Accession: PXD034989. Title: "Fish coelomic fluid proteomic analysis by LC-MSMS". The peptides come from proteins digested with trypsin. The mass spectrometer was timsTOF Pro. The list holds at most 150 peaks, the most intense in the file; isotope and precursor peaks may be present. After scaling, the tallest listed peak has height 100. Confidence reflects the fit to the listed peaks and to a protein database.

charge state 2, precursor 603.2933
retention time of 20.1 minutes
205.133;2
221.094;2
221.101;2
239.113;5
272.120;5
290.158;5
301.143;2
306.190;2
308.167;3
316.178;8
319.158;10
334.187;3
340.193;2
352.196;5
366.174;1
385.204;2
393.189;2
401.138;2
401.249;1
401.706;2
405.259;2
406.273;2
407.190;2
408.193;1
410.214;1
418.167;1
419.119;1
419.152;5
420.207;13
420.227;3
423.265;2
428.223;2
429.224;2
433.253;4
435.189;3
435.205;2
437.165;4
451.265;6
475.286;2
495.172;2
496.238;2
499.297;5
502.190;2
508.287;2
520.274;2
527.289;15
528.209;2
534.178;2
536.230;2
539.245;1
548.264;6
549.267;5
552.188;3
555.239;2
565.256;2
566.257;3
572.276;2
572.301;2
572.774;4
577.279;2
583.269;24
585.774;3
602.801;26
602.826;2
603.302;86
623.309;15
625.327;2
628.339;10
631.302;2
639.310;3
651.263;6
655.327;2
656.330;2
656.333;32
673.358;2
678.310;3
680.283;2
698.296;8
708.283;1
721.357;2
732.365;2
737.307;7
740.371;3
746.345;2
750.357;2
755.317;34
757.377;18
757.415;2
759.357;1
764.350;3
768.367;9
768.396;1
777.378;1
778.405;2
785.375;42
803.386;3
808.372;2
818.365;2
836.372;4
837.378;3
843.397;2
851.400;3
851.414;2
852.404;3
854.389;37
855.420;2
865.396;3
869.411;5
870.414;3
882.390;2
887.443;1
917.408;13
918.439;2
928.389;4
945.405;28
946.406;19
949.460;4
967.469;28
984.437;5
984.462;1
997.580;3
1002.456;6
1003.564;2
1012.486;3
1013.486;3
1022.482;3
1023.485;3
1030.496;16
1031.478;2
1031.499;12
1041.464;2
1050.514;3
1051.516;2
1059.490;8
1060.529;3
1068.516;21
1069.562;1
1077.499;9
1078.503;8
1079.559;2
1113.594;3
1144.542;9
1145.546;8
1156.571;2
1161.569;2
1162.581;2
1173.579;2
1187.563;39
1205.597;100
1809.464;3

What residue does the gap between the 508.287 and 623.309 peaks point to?
A residue mass of 115.027, that of aspartate (D), matches the observed gap of 115.022.

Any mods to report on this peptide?
No, none to report.

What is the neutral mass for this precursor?
1204.572 Da, i.e. (m/z − 1.00728) × 2.

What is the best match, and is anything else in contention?
HTIVGDYTDGK
Match probability: 99%

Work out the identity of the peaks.
319.158 y3+, 420.207 y4+, 583.269 y5+, 698.296 y6+, 755.317 y7+, 854.389 y8+, 967.469 y9+, 1068.516 y10+, 239.113 b2+, 352.196 b3+, 451.265 b4+, 508.287 b5+, 623.309 b6+, 1002.456 b9+, 565.256 y5-H2O+, 680.283 y6-H2O+, 737.307 y7-H2O+, 836.372 y8-H2O+, 949.460 y9-H2O+, 1050.514 y10-H2O+, 221.101 b2-H2O+, 334.187 b3-H2O+, 433.253 b4-H2O+, 768.367 b7-H2O+, 869.411 b8-H2O+, 435.205 b8-H2O++, 984.437 b9-H2O+, 1041.464 b10-H2O+, 385.204 int IVGD, 435.189 int VGDY, 437.165 int GDYT, 495.172 int DYTD, 837.378 y8-H2O+ 13C, 870.414 b8-H2O+ 13C, 1051.516 y10-H2O+ 13C

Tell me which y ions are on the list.
y3, y4, y5, y6, y7, y8, y9 and y10.

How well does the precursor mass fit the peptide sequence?
The theoretical value, m/z 603.2935, yields a relative error of -0.3 ppm.

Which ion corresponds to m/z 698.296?
m/z 698.296 corresponds to y6+, i.e. the last 6 residues (DYTDGK), charge 1+.